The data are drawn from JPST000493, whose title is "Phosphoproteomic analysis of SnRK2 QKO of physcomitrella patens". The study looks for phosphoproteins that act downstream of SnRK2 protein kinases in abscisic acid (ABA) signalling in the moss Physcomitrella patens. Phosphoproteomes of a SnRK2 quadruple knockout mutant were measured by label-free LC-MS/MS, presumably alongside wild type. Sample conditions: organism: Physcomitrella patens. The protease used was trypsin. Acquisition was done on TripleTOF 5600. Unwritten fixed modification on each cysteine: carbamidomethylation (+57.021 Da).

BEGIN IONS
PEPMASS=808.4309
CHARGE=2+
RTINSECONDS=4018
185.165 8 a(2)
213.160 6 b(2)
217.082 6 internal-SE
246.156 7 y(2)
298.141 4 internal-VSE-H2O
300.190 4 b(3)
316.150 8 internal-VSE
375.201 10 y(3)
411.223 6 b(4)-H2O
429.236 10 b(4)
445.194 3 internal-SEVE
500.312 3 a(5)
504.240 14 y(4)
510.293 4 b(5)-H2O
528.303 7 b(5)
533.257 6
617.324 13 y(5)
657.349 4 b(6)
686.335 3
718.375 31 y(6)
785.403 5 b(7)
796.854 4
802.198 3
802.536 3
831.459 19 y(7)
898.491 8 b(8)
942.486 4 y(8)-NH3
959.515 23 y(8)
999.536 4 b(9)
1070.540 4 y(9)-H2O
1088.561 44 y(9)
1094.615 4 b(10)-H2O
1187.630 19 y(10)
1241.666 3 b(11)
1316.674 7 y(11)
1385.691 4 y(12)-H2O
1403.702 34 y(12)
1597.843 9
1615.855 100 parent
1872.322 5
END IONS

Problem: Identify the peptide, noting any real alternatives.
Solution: LVSEVEQLTLEEAR, 99%

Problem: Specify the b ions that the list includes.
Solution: b2, b3, b4, b5, b6, b7, b8, b9 and b11.

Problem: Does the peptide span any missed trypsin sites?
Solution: The peptide contains none.

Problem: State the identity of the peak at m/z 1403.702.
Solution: m/z 1403.702 is labelled y(12), which refers to the last 12 residues (SEVEQLTLEEAR), charge 1+.

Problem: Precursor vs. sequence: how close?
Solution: From the calculated m/z, 808.4305, an error of +0.5 ppm follows.